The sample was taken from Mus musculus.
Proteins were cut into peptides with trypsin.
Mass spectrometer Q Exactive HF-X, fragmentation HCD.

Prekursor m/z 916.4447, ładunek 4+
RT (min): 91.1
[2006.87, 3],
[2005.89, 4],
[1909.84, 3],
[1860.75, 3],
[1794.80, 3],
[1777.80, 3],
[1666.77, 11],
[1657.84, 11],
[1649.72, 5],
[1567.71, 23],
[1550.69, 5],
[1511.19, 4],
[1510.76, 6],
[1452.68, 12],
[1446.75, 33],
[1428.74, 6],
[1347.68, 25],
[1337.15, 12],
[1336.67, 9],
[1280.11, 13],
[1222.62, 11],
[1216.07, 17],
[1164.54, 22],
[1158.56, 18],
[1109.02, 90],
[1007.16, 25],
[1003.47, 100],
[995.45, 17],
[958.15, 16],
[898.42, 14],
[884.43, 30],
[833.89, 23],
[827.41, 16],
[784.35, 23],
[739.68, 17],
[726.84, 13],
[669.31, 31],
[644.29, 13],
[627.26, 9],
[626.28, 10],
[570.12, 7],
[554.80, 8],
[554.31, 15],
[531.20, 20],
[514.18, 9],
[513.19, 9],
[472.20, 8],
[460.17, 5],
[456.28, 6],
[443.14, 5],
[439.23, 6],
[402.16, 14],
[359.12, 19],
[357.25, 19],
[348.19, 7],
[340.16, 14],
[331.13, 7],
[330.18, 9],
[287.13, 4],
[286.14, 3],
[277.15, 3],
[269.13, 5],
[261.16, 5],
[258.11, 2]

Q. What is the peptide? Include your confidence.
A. ATNDEIFSILKDVPNPNQVDDDDEGFRFNPLK
Probability correct: 99%
Also possible: none

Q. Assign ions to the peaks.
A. {"261.16": "int. IF", "269.13": "b3-18", "287.13": "b3", "330.18": "int. IFS-18", "331.13": "int. TND", "340.16": "int. PNQ", "348.19": "int. IFS", "357.25": "y3", "359.12": "int. NDE", "402.16": "b4", "439.23": "int. PNQV", "456.28": "int. LKDV", "460.17": "int. TNDE", "472.20": "int. NDEI", "513.19": "b5-18", "514.18": "b5-17", "531.20": "b5", "554.31": "y9^2", "626.28": "b6-18", "627.26": "b6-17", "644.29": "b6", "669.31": "y17^3", "726.84": "y12^2", "739.68": "y19^3", "784.35": "y13^2", "833.89": "y14^2", "958.15": "y25^3", "1003.47": "y17^2", "1007.16": "y26^3", "1109.02": "y19^2", "1158.56": "y20^2", "1216.07": "y21^2", "1222.62": "y10", "1280.11": "y22^2", "1336.67": "y23^2", "1347.68": "b12", "1428.74": "b13-18", "1446.75": "b13", "1452.68": "y12", "1550.69": "y13-17", "1567.71": "y13", "1649.72": "y14-17", "1657.84": "b15", "1666.77": "y14", "1777.80": "y15-17", "1794.80": "y15", "2005.89": "y17"}

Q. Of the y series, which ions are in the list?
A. y3, y9, y10, y12, y13, y14, y15, y17, y19, y20, y21, y22, y23, y25 and y26.

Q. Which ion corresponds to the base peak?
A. m/z 1003.47: y17^2, the last 17 residues (PNQVDDDDEGFRFNPLK), charge 2+.